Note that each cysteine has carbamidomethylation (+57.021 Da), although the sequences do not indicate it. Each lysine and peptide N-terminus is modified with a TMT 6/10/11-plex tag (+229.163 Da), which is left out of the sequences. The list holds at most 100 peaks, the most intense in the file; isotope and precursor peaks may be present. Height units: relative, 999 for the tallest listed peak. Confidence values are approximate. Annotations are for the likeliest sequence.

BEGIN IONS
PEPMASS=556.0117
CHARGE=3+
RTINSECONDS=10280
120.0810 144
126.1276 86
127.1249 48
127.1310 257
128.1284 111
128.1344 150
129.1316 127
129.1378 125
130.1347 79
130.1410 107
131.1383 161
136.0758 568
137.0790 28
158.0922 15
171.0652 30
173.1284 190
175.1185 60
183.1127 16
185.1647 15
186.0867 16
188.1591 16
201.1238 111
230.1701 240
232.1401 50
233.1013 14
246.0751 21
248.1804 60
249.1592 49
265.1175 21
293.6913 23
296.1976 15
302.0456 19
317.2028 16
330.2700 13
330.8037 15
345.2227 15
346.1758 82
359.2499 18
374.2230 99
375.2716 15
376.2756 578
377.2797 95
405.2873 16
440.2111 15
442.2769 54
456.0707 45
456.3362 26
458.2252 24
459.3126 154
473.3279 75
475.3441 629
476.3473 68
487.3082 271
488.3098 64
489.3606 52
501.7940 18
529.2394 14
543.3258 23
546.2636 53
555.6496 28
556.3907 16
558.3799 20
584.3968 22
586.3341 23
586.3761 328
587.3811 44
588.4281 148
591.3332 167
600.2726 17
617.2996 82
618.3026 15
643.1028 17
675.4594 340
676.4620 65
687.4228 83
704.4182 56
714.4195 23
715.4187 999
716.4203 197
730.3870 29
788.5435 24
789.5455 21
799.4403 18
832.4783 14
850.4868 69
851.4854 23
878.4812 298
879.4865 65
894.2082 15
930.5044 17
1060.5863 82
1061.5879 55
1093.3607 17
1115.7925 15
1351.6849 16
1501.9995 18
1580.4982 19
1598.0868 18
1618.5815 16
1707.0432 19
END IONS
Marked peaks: 376.2756 [y1]; 475.3441 [y2]; 588.4281 [y3]; 675.4594 [y4]; 788.5435 [y5]; 317.2028 [b1]; 374.2230 [b2]; 487.3082 [b3]; 586.3761 [b4]; 715.4187 [b5]; 878.4812 [b6]; 359.2499 [y1-NH3]; 1060.5863 [b8-H2O]; 459.3126 [a3]; 558.3799 [a4]; 687.4228 [a5]; 850.4868 [a6]; 173.1284 [int. LS-CO]; 183.1127 [int. LS-H2O]; 201.1238 [int. LS]; 136.0758 [imm(Y)]; 230.1701 [whole tag]; 126.1276 [tag reporter]; 127.1249 [tag reporter]; 127.1310 [tag reporter]; 128.1284 [tag reporter]; 128.1344 [tag reporter]; 129.1316 [tag reporter]; 129.1378 [tag reporter]; 130.1347 [tag reporter]; 130.1410 [tag reporter]; 131.1383 [tag reporter]; 137.0790 [imm(Y) M+1]; 377.2797 [y1 M+1]; 476.3473 [y2 M+1]; 488.3098 [b3 M+1]; 587.3811 [b4 M+1]; 676.4620 [y4 M+1]; 716.4203 [b5 M+1]; 789.5455 [y5 M+1]; 851.4854 [a6 M+1]; 879.4865 [b6 M+1]; 1061.5879 [b8-H2O M+1]
Matches:
* SGIVEYLSLVK, probability 99%
Monoisotopic mass: 1665.0119 Da | Mass error: +0.8 ppm | Matched intensity: 80% | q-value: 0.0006 | Source protein: DNA primase small subunit (PRIM1, P49642) | Location: 183-193 | Taxon: Homo sapiens | Residues the ladder does not order: none

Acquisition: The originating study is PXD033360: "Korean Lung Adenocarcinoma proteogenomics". The material is from Homo sapiens. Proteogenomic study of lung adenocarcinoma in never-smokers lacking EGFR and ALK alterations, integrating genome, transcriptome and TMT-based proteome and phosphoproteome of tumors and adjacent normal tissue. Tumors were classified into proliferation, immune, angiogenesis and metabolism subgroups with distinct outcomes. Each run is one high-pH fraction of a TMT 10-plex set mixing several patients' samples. Sample details: material: lung tissue; clinical group: never-smoker lung adenocarcinoma without EGFR or ALK alteration; extract: tryptic peptides, high-pH reversed-phase fraction, global proteome; fraction: 24. Peptides were generated by digestion with trypsin. The measurements used Q Exactive as the mass spectrometer and HCD for fragmentation.